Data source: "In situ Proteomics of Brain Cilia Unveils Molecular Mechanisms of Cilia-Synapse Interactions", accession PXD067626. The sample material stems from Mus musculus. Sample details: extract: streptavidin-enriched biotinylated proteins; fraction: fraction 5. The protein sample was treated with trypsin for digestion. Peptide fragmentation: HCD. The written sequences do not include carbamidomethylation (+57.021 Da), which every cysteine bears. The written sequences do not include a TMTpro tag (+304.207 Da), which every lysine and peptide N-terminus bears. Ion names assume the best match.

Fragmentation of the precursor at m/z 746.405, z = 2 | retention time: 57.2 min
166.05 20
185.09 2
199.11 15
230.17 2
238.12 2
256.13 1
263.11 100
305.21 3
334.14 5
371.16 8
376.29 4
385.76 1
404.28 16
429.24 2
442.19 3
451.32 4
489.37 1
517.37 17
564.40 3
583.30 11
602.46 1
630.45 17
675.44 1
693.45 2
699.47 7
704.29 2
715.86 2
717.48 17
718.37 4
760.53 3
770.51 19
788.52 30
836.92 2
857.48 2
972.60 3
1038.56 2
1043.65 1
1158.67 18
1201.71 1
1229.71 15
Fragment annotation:
166.05: y1 +M[Oxidation]
263.11: y2 +P
334.14: y3 +A
704.29: y7
404.28: b1 +V
517.37: b2 +I
630.45: b3 +I
717.48: b4 +S
788.52: b5 +A
972.60: b7 +PS
1043.65: b8 +A
1158.67: b9 +D
1229.71: b10 +A
199.11: y2-CH4SO
699.47: b4-H2O
770.51: b5-H2O
376.29: a1
489.37: a2
602.46: a3
760.53: a5
1201.71: a10
185.09: int(PS)
238.12: int(SAP-H2O)
256.13: int(SAP)
371.16: int(PSAD)
442.19: int(PSADA)
305.21: whole tag
Ranked matches: {"VIISAPSADAPM[Oxidation]": "99%"}
Modifications: oxidation on M12
Matched intensity: 90%
Bond coverage: 10 of 11
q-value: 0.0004
Precursor neutral mass: 1490.795 Da
Cleavage: one end was not made by the enzyme